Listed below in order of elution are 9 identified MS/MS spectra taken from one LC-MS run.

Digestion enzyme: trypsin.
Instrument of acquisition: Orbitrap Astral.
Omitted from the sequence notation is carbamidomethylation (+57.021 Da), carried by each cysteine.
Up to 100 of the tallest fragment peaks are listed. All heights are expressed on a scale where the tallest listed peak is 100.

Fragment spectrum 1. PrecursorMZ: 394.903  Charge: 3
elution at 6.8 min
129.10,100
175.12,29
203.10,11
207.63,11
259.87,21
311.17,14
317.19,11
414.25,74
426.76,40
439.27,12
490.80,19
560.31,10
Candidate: TTKPAAAKPAAR (90%)
Elemental formula: C51H91N17O15
Backbone bonds with an ion: 5 of 11
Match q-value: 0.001
Precursor neutral mass: 1181.687 Da
Marked peaks: y(1) at 175.12, y(3) at 317.19, y(4) at 414.25, y(4)++ at 207.63, y(9)++ at 426.76, y(10)++ at 490.80, b(2) at 203.10, internal PAAA at 311.17, internal PAAAK at 439.27

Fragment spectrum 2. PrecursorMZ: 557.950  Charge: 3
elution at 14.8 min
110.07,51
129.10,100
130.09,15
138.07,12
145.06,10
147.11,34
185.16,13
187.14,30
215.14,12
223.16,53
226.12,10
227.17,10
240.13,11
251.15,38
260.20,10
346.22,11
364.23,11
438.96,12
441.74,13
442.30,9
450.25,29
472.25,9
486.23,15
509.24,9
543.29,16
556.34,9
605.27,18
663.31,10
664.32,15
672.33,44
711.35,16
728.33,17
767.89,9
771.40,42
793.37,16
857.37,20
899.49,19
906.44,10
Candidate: HILVSSEDKCNELK (99%)
Elemental formula: C70H118N20O25S
Backbone bonds with an ion: 8 of 13
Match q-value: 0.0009
Precursor neutral mass: 1670.828 Da
Marked peaks: y(1) at 147.11, y(2) at 260.20, y(5) at 663.31, y(7) at 906.44, y(10)++ at 605.27, y(12)++ at 711.35, y(13)++ at 767.89, b(2) at 251.15, b(3) at 364.23, y(1)-H2O at 129.10, y(1)-NH3 at 130.09, y(8)-H2O++ at 509.24, b(3)-H2O at 346.22, a(2) at 223.16, immonium H at 110.07

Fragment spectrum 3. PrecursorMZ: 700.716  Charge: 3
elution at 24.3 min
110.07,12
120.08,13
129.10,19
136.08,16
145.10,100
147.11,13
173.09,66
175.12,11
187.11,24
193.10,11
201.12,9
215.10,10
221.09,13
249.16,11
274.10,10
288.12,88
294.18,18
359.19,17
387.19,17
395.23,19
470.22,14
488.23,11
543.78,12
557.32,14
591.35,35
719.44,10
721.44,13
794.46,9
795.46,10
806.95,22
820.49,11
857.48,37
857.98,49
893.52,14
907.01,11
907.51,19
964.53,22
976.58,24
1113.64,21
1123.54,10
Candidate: TADVTGDLTLHGVTKPVTFK (99%)
Elemental formula: C94H154N24O30
Backbone bonds with an ion: 11 of 19
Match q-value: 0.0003
Precursor neutral mass: 2099.126 Da
Marked peaks: y(1) at 147.11, y(2) at 294.18, y(3) at 395.23, y(5) at 591.35, y(7) at 820.49, y(9) at 976.58, y(10) at 1113.64, y(10)++ at 557.32, y(15)++ at 806.95, y(16)++ at 857.48, y(17)++ at 907.01, y(18)++ at 964.53, b(2) at 173.09, b(3) at 288.12, b(4) at 387.19, b(5) at 488.23, y(1)-H2O at 129.10, b(5)-H2O at 470.22, a(2) at 145.10, a(4) at 359.19, internal DV-CO at 187.11, internal VT at 201.12, internal DV at 215.10, internal TGD at 274.10, immonium H at 110.07, immonium F at 120.08, y(16)++ iso1 at 857.98, y(17)++ iso1 at 907.51

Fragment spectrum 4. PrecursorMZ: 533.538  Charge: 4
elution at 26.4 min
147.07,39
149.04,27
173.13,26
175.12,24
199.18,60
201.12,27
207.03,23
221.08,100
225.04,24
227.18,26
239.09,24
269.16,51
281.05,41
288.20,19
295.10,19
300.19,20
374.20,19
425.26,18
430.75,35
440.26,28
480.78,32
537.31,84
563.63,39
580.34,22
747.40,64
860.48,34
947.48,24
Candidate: LLTDPEGM(+15.99)VSIVLGQHHIR (90%)
Elemental formula: C93H155N27O28S
Backbone bonds with an ion: 8 of 18
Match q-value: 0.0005
Precursor neutral mass: 2130.123 Da
Marked peaks: y(1) at 175.12, y(2) at 288.20, y(3) at 425.26, y(6) at 747.40, y(6)++ at 374.20, y(7) at 860.48, y(7)++ at 430.75, y(10)++ at 580.34, y(15)+++ at 563.63, b(2) at 227.18, a(2) at 199.18, internal VSI at 300.19

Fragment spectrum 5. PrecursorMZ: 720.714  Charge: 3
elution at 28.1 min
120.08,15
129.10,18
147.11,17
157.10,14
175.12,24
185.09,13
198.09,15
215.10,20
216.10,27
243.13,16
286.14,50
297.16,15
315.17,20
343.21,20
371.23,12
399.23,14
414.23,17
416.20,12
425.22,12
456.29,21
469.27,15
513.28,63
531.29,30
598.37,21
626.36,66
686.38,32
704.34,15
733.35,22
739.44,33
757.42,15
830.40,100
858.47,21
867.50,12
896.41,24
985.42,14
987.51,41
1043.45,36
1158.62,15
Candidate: NTVVVAGGGFTGIETATELPAR (90%)
Elemental formula: C94H154N26O32
Backbone bonds with an ion: 10 of 21
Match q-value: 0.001
Precursor neutral mass: 2159.120 Da
Marked peaks: y(1) at 175.12, y(3) at 343.21, y(4) at 456.29, y(6) at 686.38, y(7) at 757.42, y(8) at 858.47, y(9) at 987.51, b(2) at 216.10, b(3) at 315.17, b(4) at 414.23, b(2)-H2O at 198.09, b(3)-H2O at 297.16, immonium F at 120.08
Apparently also in the isolation window: VDALM(+15.99)DEINFMK [z=2] - y(1) at 147.11, b(2) at 215.10, b(3) at 286.14, y(3) at 425.22, y(7) at 896.41, y(8) at 1043.45

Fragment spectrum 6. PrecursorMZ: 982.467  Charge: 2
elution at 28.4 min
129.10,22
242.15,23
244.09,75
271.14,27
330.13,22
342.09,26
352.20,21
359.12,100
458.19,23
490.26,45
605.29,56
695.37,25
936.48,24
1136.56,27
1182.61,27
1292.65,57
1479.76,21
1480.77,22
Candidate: DQDVDVGVEAAFLDGASQK (90%)
Elemental formula: C83H130N22O33
Backbone bonds with an ion: 8 of 18
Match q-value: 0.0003
Precursor neutral mass: 1962.919 Da
Marked peaks: y(5) at 490.26, y(6) at 605.29, y(9) at 936.48, y(11) at 1136.56, y(13) at 1292.65, b(2) at 244.09, b(3) at 359.12, b(4) at 458.19, y(1)-H2O at 129.10, b(3)-NH3 at 342.09, internal DVD at 330.13

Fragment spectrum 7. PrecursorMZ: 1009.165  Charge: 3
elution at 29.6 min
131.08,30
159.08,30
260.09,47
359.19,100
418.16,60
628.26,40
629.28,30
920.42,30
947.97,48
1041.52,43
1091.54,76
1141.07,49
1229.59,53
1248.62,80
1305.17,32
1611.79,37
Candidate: SASGDIDVVTSVGNLAYFEQQQSAAKPDK (90%)
Elemental formula: C130H205N35O48
Backbone bonds with an ion: 6 of 28
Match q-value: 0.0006
Precursor neutral mass: 3024.473 Da
Marked peaks: y(3) at 359.19, y(17)++ at 947.97, y(20)++ at 1091.54, y(21)++ at 1141.07, b(2) at 159.08, b(5) at 418.16, b(7)-H2O at 628.26, a(2) at 131.08, internal SGD at 260.09

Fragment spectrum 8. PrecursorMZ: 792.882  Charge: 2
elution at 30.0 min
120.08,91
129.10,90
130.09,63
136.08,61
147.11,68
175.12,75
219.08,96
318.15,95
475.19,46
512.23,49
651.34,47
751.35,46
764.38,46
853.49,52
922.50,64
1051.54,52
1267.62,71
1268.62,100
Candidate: M(+15.99)AVSEESALTDIFR (90%)
Elemental formula: C67H109N17O25S
Backbone bonds with an ion: 6 of 13
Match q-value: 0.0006
Precursor neutral mass: 1583.749 Da
Marked peaks: y(1) at 175.12, y(5) at 651.34, y(8) at 922.50, y(9) at 1051.54, y(11) at 1267.62, b(2) at 219.08, b(3) at 318.15, immonium F at 120.08, y(11) iso1 at 1268.62

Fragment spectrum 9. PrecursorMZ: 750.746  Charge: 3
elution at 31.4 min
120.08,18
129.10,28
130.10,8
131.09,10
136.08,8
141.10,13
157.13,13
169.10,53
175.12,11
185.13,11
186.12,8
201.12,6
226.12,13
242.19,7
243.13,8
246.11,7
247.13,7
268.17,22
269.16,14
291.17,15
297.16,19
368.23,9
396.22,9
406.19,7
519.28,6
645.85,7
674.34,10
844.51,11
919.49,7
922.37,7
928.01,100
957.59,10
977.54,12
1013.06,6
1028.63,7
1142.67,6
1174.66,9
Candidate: GAPAVPANFLRPIIQADLDSGK (90%)
Elemental formula: C101H164N28O30
Backbone bonds with an ion: 6 of 21
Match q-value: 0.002
Precursor neutral mass: 2249.216 Da
Marked peaks: y(3) at 291.17, y(4) at 406.19, y(5) at 519.28, y(17)++ at 928.01, y(18)++ at 977.54, y(19)++ at 1013.06, b(3) at 226.12, b(4) at 297.16, b(5) at 396.22, y(1)-H2O at 129.10, y(2)-H2O at 186.12, y(17)-NH3++ at 919.49, a(4) at 269.16, a(5) at 368.23, internal AP-CO at 141.10, internal AP at 169.10, internal PAV at 268.17, immonium F at 120.08